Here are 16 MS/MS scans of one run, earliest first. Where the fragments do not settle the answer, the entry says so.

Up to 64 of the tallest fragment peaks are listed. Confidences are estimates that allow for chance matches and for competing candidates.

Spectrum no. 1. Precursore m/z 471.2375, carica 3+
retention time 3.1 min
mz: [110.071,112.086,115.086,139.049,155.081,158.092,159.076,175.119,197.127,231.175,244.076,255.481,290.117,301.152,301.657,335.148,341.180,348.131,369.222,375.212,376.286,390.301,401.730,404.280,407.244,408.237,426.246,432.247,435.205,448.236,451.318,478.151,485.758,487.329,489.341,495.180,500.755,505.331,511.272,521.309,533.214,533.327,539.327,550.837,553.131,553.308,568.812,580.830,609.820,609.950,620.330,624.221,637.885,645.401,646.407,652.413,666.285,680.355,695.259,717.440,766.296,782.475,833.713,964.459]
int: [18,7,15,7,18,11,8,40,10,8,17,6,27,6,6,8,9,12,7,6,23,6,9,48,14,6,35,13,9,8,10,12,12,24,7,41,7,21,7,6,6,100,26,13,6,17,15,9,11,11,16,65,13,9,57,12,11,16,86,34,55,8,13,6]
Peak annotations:
m/z 175.12: y1
m/z 335.15: y2
m/z 495.18: y3
m/z 624.22: y4
m/z 695.26: y5
m/z 348.13: y5++
m/z 766.30: y6
m/z 404.28: b1
m/z 533.33: b2
m/z 646.41: b3
m/z 717.44: b4
m/z 158.09: y1-NH3
m/z 478.15: y3-NH3
m/z 376.29: a1
m/z 505.33: a2
m/z 112.09: imm. R-NH3
Possible peptides:
#1 [TMTpro]-VELAAEC[Carbamidomethyl]C[Carbamidomethyl]R: confident
Formula: C51[13C]7H99N15[15N]2O19S2
Protein: Rho guanine nucleotide exchange factor 1 (ARHGEF1, Q92888)
Location: 588-596
Neutral mass: 1410.691 Da

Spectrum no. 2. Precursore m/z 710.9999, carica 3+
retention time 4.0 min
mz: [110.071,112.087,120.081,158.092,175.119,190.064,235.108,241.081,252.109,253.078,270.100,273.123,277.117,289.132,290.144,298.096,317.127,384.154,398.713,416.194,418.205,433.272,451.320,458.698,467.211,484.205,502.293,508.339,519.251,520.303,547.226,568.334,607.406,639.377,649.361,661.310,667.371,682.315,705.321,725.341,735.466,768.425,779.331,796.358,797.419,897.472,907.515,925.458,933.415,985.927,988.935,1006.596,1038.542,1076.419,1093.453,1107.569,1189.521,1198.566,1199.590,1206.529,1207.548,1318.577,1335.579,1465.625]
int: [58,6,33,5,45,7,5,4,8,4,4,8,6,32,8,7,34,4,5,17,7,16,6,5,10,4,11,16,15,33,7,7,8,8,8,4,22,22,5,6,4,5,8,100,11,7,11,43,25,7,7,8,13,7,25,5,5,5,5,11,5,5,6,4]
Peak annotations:
m/z 175.12: y1
m/z 290.14: y2
m/z 418.21: y3
m/z 519.25: y4
m/z 682.32: y5
m/z 796.36: y6
m/z 933.42: y7
m/z 467.21: y7++
m/z 1093.45: y8
m/z 547.23: y8++
m/z 1206.53: y9
m/z 1335.58: y10
m/z 433.27: b2
m/z 520.30: b3
m/z 667.37: b4
m/z 925.46: b6
m/z 1038.54: b7
m/z 1198.57: b8
m/z 725.34: b10++
m/z 158.09: y1-NH3
m/z 779.33: y6-NH3
m/z 458.70: y7-NH3++
m/z 1076.42: y8-NH3
m/z 502.29: b3-H2O
m/z 649.36: b4-H2O
m/z 639.38: a4
m/z 705.32: precursor-NH3+++
m/z 235.11: int. SF
m/z 252.11: int. HN
m/z 270.10: int. C[Carbamidomethyl]H-CO
m/z 277.12: int. FE
m/z 298.10: int. C[Carbamidomethyl]H
m/z 110.07: imm. H
m/z 112.09: imm. R-NH3
m/z 120.08: imm. F
Possible peptides:
#1 [TMTpro]-GASFEELC[Carbamidomethyl]HNYTQDR: confident
Formula: C84[13C]7H136N24[15N]2O31S
Protein: Unconventional myosin-XVIIIa (MYO18A, Q92614)
Location: 804-818
Neutral mass: 2129.978 Da

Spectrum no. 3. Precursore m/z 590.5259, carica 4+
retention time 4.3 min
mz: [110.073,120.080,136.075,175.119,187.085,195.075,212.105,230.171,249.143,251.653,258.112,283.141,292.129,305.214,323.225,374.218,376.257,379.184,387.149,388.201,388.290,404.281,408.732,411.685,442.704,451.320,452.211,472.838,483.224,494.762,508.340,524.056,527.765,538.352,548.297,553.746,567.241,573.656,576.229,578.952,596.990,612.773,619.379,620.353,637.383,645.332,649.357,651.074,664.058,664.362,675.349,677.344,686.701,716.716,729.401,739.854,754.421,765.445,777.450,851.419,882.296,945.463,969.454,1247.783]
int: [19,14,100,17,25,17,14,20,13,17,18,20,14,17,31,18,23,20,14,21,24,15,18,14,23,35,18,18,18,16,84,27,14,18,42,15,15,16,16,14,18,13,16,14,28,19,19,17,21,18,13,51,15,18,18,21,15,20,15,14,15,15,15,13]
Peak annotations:
m/z 451.32: y1
m/z 508.34: y2
m/z 637.38: y3
m/z 765.45: y4
m/z 376.26: b1
m/z 548.30: b3
m/z 677.34: b4
m/z 619.38: y3-H2O
m/z 620.35: y3-NH3
m/z 374.22: y4-H2O++
m/z 136.08: imm. Y
m/z 305.21: tag ion
Possible peptides:
#1 [TMTpro]-ADGESC[Carbamidomethyl]SASMMYQEGK[TMTpro]: probable
Formula: C84[13C]14H157N21[15N]4O35S3
Protein: Antithrombin-III (SERPINC1, P01008)
Location: 274-289
Neutral mass: 2358.074 Da

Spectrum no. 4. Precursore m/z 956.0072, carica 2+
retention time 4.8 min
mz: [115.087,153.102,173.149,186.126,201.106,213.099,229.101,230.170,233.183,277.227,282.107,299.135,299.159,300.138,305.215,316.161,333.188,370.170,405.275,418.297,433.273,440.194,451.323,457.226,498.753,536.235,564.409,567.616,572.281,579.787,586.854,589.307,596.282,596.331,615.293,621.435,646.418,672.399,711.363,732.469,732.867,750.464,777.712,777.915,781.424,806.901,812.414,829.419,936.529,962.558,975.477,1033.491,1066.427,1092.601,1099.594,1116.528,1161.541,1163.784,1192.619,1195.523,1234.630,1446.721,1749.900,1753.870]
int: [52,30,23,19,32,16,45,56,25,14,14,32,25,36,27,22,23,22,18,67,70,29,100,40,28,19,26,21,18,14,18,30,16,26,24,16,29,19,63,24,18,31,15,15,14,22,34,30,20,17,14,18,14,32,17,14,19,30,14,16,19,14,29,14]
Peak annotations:
m/z 451.32: y1
m/z 564.41: y2
m/z 621.44: y3
m/z 750.46: y4
m/z 936.53: y6
m/z 1099.59: y7
m/z 433.27: b1
m/z 596.33: b2
m/z 711.36: b3
m/z 812.41: b4
m/z 975.48: b5
m/z 1161.54: b7
m/z 732.47: y4-H2O
m/z 405.28: a1
m/z 305.22: tag ion
Possible peptides:
#1 [TMTpro]-QYDTYGEEGLK[TMTpro]: confident
Formula: C73[13C]14H133N15[15N]4O28
Protein: DnaJ homolog subfamily B member 11 (DNAJB11, Q9UBS4)
Location: 85-95
Neutral mass: 1910.000 Da

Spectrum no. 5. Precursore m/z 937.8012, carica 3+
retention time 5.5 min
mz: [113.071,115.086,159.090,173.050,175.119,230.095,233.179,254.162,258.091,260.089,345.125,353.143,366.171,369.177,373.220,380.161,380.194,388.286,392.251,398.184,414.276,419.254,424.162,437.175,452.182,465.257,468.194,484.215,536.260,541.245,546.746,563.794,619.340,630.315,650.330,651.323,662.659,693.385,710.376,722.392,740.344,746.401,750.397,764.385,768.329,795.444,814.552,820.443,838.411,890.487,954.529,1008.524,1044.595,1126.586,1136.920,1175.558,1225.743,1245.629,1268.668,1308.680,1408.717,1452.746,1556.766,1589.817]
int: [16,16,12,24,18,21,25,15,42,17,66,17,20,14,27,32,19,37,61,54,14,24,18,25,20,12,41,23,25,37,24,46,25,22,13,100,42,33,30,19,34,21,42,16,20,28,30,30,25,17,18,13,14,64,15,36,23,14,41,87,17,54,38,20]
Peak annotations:
m/z 175.12: y1
m/z 373.22: y3
m/z 630.32: y5
m/z 1126.59: y11
m/z 563.79: y11++
m/z 1268.67: y13
m/z 1452.75: y15
m/z 392.25: b1
m/z 651.32: b4
m/z 750.40: b5
m/z 1175.56: b9
m/z 254.16: y2-H2O
m/z 260.09: int. SGD
m/z 345.13: int. C[Carbamidomethyl]PS
m/z 369.18: int. GDVP
Possible peptides:
#1 [TMTpro]-SSGDVPAPC[Carbamidomethyl]PSPSAAPGVGSVEQTPR: probable
Formula: C112[13C]7H192N32[15N]2O42S
Protein: Cyclin-dependent kinase inhibitor 1C (CDKN1C, P49918)
Location: 287-312
Neutral mass: 2810.382 Da

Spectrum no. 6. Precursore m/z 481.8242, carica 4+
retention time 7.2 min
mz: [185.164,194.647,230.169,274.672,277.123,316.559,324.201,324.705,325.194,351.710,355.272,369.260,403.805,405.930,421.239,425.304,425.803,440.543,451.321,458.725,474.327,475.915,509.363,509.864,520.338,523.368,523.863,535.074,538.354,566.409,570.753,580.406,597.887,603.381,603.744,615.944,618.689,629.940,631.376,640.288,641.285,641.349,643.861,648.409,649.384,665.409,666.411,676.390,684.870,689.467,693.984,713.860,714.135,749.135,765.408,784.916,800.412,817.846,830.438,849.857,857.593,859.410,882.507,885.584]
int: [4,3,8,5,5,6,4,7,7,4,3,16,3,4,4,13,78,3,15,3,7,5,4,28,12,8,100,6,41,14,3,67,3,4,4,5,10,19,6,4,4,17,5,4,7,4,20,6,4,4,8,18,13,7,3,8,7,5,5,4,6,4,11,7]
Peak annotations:
m/z 451.32: y1
m/z 538.35: y2
m/z 666.41: y3
m/z 369.26: b1++
m/z 425.80: b2++
m/z 474.33: b3++
m/z 523.86: b4++
m/z 580.41: b5++
m/z 629.94: b6++
m/z 520.34: y2-H2O
m/z 648.41: y3-H2O
m/z 649.38: y3-NH3
m/z 324.71: y3-H2O++
m/z 325.19: y3-NH3++
Possible peptides:
#1 [TMTpro]-K[TMTpro]IPVLVQSK[TMTpro]: confident
Formula: C71[13C]21H161N15[15N]6O21
Protein: GTP-binding protein 1 (GTPBP1, O00178)
Location: 336-344
Neutral mass: 1923.268 Da

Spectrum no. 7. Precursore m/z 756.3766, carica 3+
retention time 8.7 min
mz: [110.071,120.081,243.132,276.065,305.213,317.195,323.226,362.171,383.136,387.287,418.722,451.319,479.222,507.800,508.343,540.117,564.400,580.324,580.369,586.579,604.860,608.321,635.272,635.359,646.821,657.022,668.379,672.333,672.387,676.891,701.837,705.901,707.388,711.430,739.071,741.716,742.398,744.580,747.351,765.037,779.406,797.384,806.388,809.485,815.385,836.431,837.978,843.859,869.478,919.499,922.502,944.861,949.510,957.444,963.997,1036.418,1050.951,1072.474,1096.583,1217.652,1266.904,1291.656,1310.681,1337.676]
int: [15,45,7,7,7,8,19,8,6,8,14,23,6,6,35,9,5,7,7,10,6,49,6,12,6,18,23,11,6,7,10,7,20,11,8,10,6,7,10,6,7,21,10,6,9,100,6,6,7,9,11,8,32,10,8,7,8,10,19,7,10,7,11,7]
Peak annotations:
m/z 451.32: y1
m/z 508.34: y2
m/z 668.38: y3
m/z 957.44: y5
m/z 479.22: y5++
m/z 1072.47: y6
m/z 608.32: b3
m/z 707.39: b4
m/z 836.43: b5
m/z 949.51: b6
m/z 1096.58: b7
m/z 1310.68: b9
m/z 779.41: y4-H2O
m/z 580.32: a3
m/z 243.13: int. EI
m/z 276.07: int. DC[Carbamidomethyl]
m/z 362.17: int. FVD
m/z 120.08: imm. F
m/z 305.21: tag ion
Possible peptides:
#1 [TMTpro]-SSEVEIFVDC[Carbamidomethyl]EC[Carbamidomethyl]GK[TMTpro]: confident
Formula: C84[13C]14H157N19[15N]4O33S2
Protein: Tryptophan 5-hydroxylase 2 (TPH2, Q8IWU9)
Location: 103-116
Neutral mass: 2266.108 Da

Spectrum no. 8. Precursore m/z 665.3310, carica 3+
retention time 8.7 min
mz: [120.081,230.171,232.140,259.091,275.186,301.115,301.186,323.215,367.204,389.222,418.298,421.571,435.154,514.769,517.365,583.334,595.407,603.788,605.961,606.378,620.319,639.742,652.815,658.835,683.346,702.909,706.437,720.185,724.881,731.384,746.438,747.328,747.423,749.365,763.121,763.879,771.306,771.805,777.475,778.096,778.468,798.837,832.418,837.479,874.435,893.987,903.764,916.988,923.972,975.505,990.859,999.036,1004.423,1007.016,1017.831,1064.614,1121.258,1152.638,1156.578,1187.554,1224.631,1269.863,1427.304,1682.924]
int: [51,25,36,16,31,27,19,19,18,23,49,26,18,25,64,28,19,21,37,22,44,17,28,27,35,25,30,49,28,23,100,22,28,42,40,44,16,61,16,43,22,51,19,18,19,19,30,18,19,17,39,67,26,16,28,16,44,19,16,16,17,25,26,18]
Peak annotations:
m/z 232.14: y2
m/z 747.33: y7
m/z 1004.42: y9
m/z 418.30: b1
m/z 517.37: b2
m/z 778.47: b4
m/z 120.08: imm. F
Possible peptides:
#1 [TMTpro]-LVFNPDQEDLDGDGR: probable
Formula: C79[13C]7H133N21[15N]2O31
Protein: Thrombospondin-2 (THBS2, P35442)
Location: 914-928
Neutral mass: 1992.971 Da

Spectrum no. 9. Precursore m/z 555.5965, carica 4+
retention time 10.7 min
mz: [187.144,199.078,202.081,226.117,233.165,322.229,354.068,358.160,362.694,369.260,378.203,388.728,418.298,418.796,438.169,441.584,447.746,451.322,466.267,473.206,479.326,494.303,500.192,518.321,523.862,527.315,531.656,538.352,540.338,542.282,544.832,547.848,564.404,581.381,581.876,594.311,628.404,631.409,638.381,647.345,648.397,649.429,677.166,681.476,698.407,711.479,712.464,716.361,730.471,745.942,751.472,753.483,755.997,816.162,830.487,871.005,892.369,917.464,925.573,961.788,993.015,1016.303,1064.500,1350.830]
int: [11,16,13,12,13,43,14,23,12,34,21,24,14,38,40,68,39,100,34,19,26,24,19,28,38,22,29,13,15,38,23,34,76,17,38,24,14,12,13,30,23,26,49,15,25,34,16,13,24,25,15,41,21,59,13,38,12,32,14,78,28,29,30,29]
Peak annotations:
m/z 451.32: y1
m/z 564.40: y2
m/z 711.48: y3
m/z 369.26: b1++
m/z 418.80: b2++
m/z 523.86: b4++
m/z 581.38: b5++
m/z 698.41: b7++
m/z 745.94: b8-H2O++
m/z 473.21: int. PLDM[Oxidation]
Possible peptides:
#1 [TMTpro]-K[TMTpro]VPLDM[Oxidation]SLFLK[TMTpro]: confident
Formula: C85[13C]21H178N16[15N]6O25S
Protein: Unconventional myosin-Va (MYO5A, Q9Y4I1)
Location: 1147-1157
Neutral mass: 2218.357 Da

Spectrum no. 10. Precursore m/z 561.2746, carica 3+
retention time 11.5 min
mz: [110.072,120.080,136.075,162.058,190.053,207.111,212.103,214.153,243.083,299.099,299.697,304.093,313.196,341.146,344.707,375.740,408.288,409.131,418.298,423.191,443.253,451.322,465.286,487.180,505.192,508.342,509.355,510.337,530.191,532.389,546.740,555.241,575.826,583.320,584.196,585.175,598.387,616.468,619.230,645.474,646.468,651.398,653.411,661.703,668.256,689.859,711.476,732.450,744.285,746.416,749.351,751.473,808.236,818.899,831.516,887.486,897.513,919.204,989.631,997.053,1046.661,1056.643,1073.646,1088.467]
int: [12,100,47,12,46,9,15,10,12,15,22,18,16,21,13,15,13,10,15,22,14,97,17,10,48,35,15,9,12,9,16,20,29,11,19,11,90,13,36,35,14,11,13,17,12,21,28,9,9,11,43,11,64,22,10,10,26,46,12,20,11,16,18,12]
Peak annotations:
m/z 451.32: y1
m/z 598.39: y2
m/z 299.70: y2++
m/z 711.48: y3
m/z 689.86: y8++
m/z 190.05: b1
m/z 304.09: b2
m/z 530.19: b4
m/z 744.29: b6-CH4SO
m/z 162.06: a1
m/z 341.15: int. NPE
m/z 505.19: int. PEYD
m/z 555.24: int. YDYL
m/z 668.26: int. PEYDY
m/z 120.08: imm. F
m/z 136.08: imm. Y
Possible peptides:
#1 [Acetyl]-M[Oxidation]NPEYDYLFK[TMTpro]: confident
Formula: C72[13C]7H113N13[15N]2O23S
Neutral mass: 1680.802 Da

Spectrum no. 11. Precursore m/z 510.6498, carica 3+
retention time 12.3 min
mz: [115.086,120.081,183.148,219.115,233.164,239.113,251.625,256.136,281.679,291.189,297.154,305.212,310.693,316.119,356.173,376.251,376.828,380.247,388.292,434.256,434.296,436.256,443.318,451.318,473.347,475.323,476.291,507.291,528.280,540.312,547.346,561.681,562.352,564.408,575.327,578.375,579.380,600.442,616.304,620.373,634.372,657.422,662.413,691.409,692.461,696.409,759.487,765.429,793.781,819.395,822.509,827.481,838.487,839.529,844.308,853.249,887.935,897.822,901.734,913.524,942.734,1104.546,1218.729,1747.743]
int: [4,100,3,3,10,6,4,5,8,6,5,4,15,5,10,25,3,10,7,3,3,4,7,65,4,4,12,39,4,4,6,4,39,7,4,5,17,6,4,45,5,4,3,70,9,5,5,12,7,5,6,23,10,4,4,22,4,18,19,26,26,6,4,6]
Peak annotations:
m/z 451.32: y1
m/z 579.38: y2
m/z 692.46: y3
m/z 839.53: y4
m/z 376.25: b1
m/z 507.29: b2
m/z 620.37: b3
m/z 691.41: b4
m/z 838.49: b5
m/z 434.30: y1-NH3
m/z 562.35: y2-NH3
m/z 281.68: y2-NH3++
m/z 822.51: y4-NH3
m/z 120.08: imm. F
m/z 305.21: tag ion
Possible peptides:
#1 [TMTpro]-AMLAFLQK[TMTpro]: confident
Formula: C59[13C]14H122N12[15N]4O16S
Protein: Platelet-activating factor acetylhydrolase 2, cytoplasmic (PAFAH2, Q99487)
Location: 352-359
Neutral mass: 1528.928 Da

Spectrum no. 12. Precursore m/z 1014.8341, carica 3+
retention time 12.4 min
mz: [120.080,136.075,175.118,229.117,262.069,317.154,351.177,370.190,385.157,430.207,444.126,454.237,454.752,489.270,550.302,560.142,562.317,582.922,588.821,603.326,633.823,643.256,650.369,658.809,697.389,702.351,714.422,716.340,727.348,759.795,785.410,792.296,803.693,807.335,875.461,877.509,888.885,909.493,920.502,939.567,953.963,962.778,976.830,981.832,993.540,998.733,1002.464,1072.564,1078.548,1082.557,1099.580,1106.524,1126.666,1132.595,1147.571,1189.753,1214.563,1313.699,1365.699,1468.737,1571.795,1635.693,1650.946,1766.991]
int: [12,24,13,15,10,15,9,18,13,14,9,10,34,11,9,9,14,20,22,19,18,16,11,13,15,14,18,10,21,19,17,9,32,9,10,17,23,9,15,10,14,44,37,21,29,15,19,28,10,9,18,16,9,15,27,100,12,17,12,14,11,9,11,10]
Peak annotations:
m/z 175.12: y1
m/z 1099.58: y10
m/z 550.30: y10++
m/z 909.49: b5
m/z 1072.56: b6
m/z 1571.80: b10
m/z 1082.56: y10-NH3
m/z 727.35: y13-H2O++
m/z 120.08: imm. F
m/z 136.08: imm. Y
Possible peptides:
#1 [TMTpro]-LEYQAYELQEC[Carbamidomethyl]PDPEPFANGIVR: possible
Neutral mass: 3041.480 Da

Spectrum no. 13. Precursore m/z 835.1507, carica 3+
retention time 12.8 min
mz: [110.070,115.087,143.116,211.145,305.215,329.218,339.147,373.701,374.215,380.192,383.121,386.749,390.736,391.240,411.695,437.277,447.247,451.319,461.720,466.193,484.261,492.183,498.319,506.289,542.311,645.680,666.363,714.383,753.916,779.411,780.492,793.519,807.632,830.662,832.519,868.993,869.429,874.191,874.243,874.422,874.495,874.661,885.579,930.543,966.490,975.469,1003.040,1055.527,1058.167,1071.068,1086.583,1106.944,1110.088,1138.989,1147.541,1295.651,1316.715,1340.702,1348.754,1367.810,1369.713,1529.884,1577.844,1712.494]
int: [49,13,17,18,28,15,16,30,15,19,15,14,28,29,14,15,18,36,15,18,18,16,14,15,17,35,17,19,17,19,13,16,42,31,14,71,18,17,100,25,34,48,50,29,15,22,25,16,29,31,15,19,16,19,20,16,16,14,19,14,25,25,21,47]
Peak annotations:
m/z 451.32: y1
m/z 793.52: y5
m/z 885.58: b6
m/z 542.31: y8-H2O++
m/z 110.07: imm. H
m/z 305.22: tag ion
Possible peptides:
#1 [TMTpro]-LGISPLMLAAMNGHTAAVK[TMTpro]: possible
Neutral mass: 2502.430 Da

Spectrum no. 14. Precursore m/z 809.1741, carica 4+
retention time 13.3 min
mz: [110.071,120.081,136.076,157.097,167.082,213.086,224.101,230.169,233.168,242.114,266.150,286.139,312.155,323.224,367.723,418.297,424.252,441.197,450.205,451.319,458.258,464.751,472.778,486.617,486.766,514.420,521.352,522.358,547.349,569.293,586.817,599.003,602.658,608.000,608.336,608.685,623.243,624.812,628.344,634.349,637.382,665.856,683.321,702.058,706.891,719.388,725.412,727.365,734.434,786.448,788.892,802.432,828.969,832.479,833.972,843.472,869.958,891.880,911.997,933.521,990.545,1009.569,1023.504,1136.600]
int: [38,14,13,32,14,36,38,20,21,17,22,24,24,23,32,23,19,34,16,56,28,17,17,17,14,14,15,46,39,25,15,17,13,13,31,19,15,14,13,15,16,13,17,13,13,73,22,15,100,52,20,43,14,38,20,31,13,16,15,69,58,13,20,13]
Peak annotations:
m/z 451.32: y1
m/z 522.36: y2
m/z 637.38: y3
m/z 734.43: y4
m/z 367.72: y4++
m/z 1023.50: y6
m/z 1136.60: y7
m/z 788.89: y11++
m/z 418.30: b1
m/z 547.35: b2
m/z 719.39: b4
m/z 832.48: b5
m/z 933.52: b6
m/z 990.55: b7
m/z 624.81: y8-NH3++
m/z 224.10: int. GPS-H2O
m/z 242.11: int. GPS
m/z 286.14: int. GDL
m/z 312.16: int. VPD
m/z 441.20: int. EVPD
m/z 569.29: int. PSVGVE
m/z 683.32: int. PDVELE
Possible peptides:
#1 [TMTpro]-LEGDLTGPSVGVEVPDVELEC[Carbamidomethyl]PDAK[TMTpro]: confident
Formula: C128[13C]14H231N29[15N]4O49S
Protein: Neuroblast differentiation-associated protein AHNAK (AHNAK, Q09666)
Neutral mass: 3232.667 Da

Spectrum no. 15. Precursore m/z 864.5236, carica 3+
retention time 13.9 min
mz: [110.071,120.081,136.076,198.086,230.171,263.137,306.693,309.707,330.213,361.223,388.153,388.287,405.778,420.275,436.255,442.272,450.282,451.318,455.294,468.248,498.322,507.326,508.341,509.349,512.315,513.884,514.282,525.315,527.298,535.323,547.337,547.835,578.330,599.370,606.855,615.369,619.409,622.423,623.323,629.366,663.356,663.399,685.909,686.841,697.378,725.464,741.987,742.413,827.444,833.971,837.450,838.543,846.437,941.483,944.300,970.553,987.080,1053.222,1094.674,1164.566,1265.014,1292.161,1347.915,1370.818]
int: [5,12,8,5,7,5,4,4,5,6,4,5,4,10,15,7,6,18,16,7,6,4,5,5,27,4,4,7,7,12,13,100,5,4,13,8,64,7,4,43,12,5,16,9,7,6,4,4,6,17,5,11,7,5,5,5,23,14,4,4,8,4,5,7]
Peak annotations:
m/z 451.32: y1
m/z 619.41: y3
m/z 442.27: b1
m/z 306.69: b3++
m/z 725.46: b4
m/z 838.54: b5
m/z 455.29: b6++
m/z 512.32: b7++
m/z 1094.67: b8
m/z 547.84: b8++
m/z 629.37: b9++
m/z 1370.82: b10
m/z 685.91: b10++
m/z 987.08: b15++
m/z 263.14: int. YV
m/z 110.07: imm. H
m/z 136.08: imm. Y
Possible peptides:
#1 [TMTpro]-HGLLLANAYIYVVQLPAK[TMTpro]: confident
Formula: C111[13C]14H201N25[15N]4O29
Protein: Neural cell adhesion molecule L1 (L1CAM, P32004)
Location: 410-427
Neutral mass: 2590.549 Da

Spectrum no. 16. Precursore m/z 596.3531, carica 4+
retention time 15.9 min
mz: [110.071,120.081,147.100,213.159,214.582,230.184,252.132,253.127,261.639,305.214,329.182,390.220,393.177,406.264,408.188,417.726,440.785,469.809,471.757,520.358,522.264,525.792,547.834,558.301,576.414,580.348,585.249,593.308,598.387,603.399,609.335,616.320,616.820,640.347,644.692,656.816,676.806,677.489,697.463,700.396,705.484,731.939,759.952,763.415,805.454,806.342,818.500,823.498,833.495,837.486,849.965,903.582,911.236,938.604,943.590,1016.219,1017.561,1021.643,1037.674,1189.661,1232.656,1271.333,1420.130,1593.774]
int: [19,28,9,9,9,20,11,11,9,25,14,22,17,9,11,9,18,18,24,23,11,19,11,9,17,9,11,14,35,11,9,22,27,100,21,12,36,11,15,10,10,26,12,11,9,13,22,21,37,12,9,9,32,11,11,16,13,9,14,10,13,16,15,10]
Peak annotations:
m/z 598.39: y2
m/z 697.46: y3
m/z 938.60: y5
m/z 469.81: y5++
m/z 1037.67: y6
m/z 823.50: y13++
m/z 640.35: b3
m/z 1232.66: b10
m/z 120.08: imm. F
m/z 305.21: tag ion
Possible peptides:
#1 [TMTpro]-MGFPPGAAQALVLQVFK[TMTpro]: probable
Formula: C100[13C]14H182N22[15N]4O26S
Protein: NudC domain-containing protein 3 (NUDCD3, Q8IVD9)
Location: 51-67
Neutral mass: 2381.383 Da

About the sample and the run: The biological material was derived from Homo sapiens. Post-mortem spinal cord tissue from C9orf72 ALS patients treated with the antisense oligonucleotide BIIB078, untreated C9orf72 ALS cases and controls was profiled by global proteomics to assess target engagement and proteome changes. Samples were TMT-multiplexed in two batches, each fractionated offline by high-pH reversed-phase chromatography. Urea lysis, LysC/trypsin digestion, HLB desalting, TMT labelling with a pooled internal standard per batch, high-pH reversed-phase offline fractionation, nano C18 180-min gradient, data-dependent HCD MS/MS on Orbitrap Astral. Conditions of this sample: run type: fraction series; material: spinal cord tissue; extract: high-pH reversed-phase peptide fraction; fraction: 55. The enzyme used for digestion was trypsin. Spectra from Orbitrap Astral, fragmentation method HCD.